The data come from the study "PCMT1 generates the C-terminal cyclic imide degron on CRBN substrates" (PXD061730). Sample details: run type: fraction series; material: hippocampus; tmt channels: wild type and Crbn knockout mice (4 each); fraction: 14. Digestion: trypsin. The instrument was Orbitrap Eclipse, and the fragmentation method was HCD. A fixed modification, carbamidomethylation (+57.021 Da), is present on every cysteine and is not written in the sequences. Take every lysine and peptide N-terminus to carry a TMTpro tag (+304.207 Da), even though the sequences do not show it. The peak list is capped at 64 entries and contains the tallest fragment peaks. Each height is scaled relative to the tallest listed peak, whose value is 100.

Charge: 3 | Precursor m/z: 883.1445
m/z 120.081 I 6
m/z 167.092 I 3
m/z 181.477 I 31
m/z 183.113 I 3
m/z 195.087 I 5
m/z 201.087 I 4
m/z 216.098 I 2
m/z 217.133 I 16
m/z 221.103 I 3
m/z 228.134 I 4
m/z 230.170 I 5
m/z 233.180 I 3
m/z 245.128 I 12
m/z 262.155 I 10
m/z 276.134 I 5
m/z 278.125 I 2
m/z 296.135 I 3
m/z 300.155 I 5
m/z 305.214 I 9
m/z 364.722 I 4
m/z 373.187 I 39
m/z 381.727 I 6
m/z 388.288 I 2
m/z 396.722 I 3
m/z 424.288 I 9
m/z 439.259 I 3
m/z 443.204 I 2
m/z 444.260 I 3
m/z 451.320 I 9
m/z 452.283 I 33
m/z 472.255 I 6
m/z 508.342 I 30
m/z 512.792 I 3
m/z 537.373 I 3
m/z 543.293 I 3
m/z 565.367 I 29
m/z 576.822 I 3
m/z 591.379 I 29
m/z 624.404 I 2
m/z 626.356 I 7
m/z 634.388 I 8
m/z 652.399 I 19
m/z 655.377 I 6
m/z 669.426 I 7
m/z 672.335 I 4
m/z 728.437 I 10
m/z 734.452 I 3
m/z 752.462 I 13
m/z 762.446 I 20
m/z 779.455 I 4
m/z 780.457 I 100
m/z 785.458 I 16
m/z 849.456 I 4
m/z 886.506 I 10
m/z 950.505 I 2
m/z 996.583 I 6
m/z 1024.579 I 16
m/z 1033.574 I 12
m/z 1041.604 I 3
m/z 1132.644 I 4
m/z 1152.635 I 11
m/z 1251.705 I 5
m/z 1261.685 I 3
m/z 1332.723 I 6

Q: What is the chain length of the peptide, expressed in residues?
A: 18 residues long.

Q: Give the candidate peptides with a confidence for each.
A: FLSQPFQVAEVFTGHM(ox)GK, near certain, 99%

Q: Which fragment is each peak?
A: 451.320 (y1); 508.342 (y2); 655.377 (y3); 396.722 (y4++); 849.456 (y5); 950.505 (y6); 452.283 (b1); 565.367 (b2); 652.399 (b3); 780.457 (b4); 1024.579 (b6); 1152.635 (b7); 1251.705 (b8); 591.379 (y3-CH4SO); 728.437 (y4-CH4SO); 364.722 (y4-CH4SO++); 785.458 (y5-CH4SO); 886.506 (y6-CH4SO); 1033.574 (y7-CH4SO); 1132.644 (y8-CH4SO); 1261.685 (y9-CH4SO); 1332.723 (y10-CH4SO); 634.388 (b3-H2O); 762.446 (b4-H2O); 424.288 (a1); 537.373 (a2); 624.404 (a3); 752.462 (a4); 996.583 (a6); 167.092 (int(GH-CO)); 195.087 (int(GH)); 201.087 (int(AE)); 216.098 (int(SQ)); 217.133 (int(PF-CO)); 228.134 (int(QV)); 245.128 (int(PF)); 276.134 (int(FQ)); 278.125 (int(TGH-H2O)); 296.135 (int(TGH)); 300.155 (int(VAE)); 373.187 (int(QPF)); 443.204 (int(FTGH)); 472.255 (int(PFQV)); 543.293 (int(PFQVA)); 672.335 (int(PFQVAE)); 120.081 (Imm-F); 305.214 (tag ion)

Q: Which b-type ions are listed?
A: b1, b2, b3, b4, b6, b7 and b8.